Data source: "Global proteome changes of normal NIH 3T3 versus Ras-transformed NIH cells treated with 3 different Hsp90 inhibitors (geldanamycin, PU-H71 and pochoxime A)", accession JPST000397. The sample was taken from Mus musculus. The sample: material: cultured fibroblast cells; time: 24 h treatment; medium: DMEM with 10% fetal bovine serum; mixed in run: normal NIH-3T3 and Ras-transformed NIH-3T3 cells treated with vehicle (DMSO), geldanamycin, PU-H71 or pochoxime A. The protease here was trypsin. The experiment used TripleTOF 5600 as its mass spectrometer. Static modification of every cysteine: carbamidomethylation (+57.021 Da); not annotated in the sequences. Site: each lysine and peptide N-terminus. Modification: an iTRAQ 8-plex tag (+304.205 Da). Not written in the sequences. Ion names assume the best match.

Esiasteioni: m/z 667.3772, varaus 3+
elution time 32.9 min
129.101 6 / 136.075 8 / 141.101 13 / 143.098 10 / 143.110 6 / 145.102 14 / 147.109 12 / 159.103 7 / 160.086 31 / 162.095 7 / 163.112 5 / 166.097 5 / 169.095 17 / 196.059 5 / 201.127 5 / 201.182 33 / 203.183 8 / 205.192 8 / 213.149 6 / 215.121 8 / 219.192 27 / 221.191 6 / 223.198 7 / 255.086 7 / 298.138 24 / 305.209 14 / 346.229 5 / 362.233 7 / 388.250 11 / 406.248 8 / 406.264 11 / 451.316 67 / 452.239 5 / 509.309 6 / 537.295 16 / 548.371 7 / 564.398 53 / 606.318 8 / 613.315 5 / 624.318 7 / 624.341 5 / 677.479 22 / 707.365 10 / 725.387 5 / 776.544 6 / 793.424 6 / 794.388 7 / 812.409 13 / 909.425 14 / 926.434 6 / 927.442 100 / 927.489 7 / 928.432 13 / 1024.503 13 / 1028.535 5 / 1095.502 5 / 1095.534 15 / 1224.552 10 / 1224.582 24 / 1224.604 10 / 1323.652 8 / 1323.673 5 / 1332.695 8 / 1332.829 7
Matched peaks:
451.316: y(1) +K
564.398: y(2) +I
677.479: y(3) +L
776.544: y(4) +V
406.264: b(1) +T
537.295: b(2) +M
624.341: b(3) +S
725.387: b(4) +T
812.409: b(5) +S
927.442: b(6) +D
1024.503: b(7) +P
1095.534: b(8) +A
1224.582: b(9) +E
1323.652: b(10) +V
606.318: b(3)-H2O
707.365: b(4)-H2O
794.388: b(5)-H2O
909.425: b(6)-H2O
509.309: a(2)
298.138: int(PAE)
Match: TMSTSDPAEVLIK, 99%
Molecular formula: C73[13C]14H150N20[15N]2O28S | Calculated mass: 1999.1121 Da | Error: -1.2 ppm | Bonds covered: 12 of 12 | Source protein: Protein LYRIC (Mtdh, Q80WJ7) | Species: Mus musculus